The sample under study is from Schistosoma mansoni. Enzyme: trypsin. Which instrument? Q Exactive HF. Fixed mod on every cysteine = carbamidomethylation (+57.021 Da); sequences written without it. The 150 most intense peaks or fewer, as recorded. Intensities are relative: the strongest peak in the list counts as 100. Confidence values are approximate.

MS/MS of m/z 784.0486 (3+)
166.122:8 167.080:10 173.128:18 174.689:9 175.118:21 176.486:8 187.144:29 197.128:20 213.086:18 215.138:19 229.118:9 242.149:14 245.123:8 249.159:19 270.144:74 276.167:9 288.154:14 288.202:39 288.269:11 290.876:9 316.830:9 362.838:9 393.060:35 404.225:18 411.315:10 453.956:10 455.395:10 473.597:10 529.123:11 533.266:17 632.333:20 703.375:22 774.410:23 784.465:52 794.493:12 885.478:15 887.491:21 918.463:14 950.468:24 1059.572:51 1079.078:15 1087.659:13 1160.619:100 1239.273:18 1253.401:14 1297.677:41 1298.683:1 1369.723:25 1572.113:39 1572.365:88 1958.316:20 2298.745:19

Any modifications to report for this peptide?
Yes. On the peptide: oxidation on M9.

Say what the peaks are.
y1 at 175.118, y4 at 404.225, y5 at 533.266, y6 at 632.333, y7 at 703.375, y8 at 774.410, y9 at 887.491, y11 at 1059.572, y12 at 1160.619, y13 at 1297.677, y19²⁺ at 950.468, b3 at 288.154, y2-NH3 at 245.123, y19-CH4SO²⁺ at 918.463, b3-H2O at 270.144, VE internal at 229.118, AAV internal at 242.149, y13 iso1 at 1298.683

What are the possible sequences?
SSLYGPTEM[Oxidation]AHTTAIAAVEAASR
Confidence: 0.99

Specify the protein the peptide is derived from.
Pyruvate kinase (A0A3Q0KH21), residues 412 to 434.

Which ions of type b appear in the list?
b3.